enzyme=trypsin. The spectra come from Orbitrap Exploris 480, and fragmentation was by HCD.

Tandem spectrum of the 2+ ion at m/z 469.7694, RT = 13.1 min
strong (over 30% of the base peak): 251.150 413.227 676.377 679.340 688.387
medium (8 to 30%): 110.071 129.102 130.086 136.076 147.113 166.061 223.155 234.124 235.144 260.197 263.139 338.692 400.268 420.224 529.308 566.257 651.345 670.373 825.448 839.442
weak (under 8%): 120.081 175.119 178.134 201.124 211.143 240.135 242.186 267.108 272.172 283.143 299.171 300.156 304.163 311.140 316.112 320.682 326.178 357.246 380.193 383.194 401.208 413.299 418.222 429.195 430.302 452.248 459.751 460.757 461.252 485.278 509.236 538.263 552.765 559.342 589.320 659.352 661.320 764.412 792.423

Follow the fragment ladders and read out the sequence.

Precursor (2+) at m/z 469.7694: neutral mass 937.524 Da.

y series from the C-terminal end, starting value H2O + H+ (19.018):
y1 147.113: +128.095 = K
y2 260.197: +113.084 = L/I
y4 430.302: +170.105 = a gap, perhaps A + V, or G + L/I
y5 559.342: +129.040 = E
y6 688.387: +129.045 = E
y7 825.448: +137.061 = H
Between the last y ion and the whole peptide (MH+): 113.08 = L/I

b ladder as read from the N-terminus, with a proton (1.007) as the base:
b2 251.150: +250.143 = a gap, perhaps H + L/I
b3 380.193: +129.043 = E
b4 509.236: +129.043 = E
b5 566.257: +57.021 = G
b6 679.340: +113.083 = L/I
b7 792.423: +113.083 = L/I
From the final b ion to the full peptide (MH+, water subtracted): 128.10 = K

matched_peptide = LHEEGILK; calculated_mass = 937.523 Da. The steps do not tell L from I, so the letters chosen there are not shown by the ladders.

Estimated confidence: very high
Fragment matches: y7++ at 413.227 | y6+ at 688.387 | b2+ at 251.150 | b6+ at 679.340 | y1+ at 147.113 | b5+ at 566.257 | y1-H2O+ at 129.102 | y2+ at 260.197 | y1-NH3+ at 130.086 | a2+ at 223.155 | Imm-H at 110.071 | a6+ at 651.345 | y6-H2O+ at 670.373 | y7+ at 825.448 | y5+ at 559.342 | b3+ at 380.193 | EEGI internal at 429.195 | b7+ at 792.423 | y4+ at 430.302 | HE internal at 267.108 | a5+ at 538.263 | b4+ at 509.236 | y2-H2O+ at 242.186 | EGI internal at 300.156 | prec-NH3++ at 461.252 | EEG internal at 316.112
Probably mixed in: VYFEKPR (2+, m/z 469.76): y1+ at 175.119 | b2+ at 263.139 | y2+ at 272.172 | y3+ at 400.268 | y4+ at 529.308 | y5+ at 676.377 | y6+ at 839.442